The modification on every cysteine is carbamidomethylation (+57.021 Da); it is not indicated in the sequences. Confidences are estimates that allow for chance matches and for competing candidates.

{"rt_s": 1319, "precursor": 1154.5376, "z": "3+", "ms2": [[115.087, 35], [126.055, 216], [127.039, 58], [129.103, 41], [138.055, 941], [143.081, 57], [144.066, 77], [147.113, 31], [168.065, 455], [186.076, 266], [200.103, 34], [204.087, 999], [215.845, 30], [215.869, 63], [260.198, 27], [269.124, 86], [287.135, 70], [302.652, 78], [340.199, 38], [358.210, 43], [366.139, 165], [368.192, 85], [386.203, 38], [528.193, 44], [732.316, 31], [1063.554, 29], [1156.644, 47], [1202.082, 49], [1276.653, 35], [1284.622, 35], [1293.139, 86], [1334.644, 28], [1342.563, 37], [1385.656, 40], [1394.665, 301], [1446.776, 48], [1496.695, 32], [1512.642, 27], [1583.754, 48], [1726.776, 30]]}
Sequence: AAGSVSSGDFYYHGLAAAGNTTNLIK plus an N-glycan near 876 Da; its composition is open
Estimated confidence: 90%
Measured neutral mass: 3460.591 Da
Fragment ions: [(147.113, "y1"), (260.198, "y2"), (143.081, "b2"), (200.103, "b3"), (287.135, "b4"), (386.203, "b5"), (732.316, "b9"), (1342.563, "b13"), (129.103, "y1-H2O"), (269.124, "b4-H2O"), (368.192, "b5-H2O"), (115.087, "a2"), (358.210, "a5"), (138.055, "HexNAc fragment"), (144.066, "HexNAc fragment"), (168.065, "HexNAc-2H2O"), (186.076, "HexNAc-H2O"), (204.087, "HexNAc"), (366.139, "HexHexNAc"), (528.193, "Hex2HexNAc"), (1293.139, "Y0^2"), (1394.665, "Y1^2")]

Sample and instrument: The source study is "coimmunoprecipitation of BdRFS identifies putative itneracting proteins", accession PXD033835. The sample was sourced from Brachypodium distachyon. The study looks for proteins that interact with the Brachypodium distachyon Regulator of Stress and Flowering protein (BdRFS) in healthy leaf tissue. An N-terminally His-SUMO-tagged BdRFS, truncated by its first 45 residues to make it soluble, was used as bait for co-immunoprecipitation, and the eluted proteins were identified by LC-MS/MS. Recorded for this sample: material: leaf; health: healthy; extract: co-immunoprecipitation eluate, in-gel trypsin digest. The sample was digested using trypsin. Note that the data were acquired on Q Exactive HF with HCD fragmentation.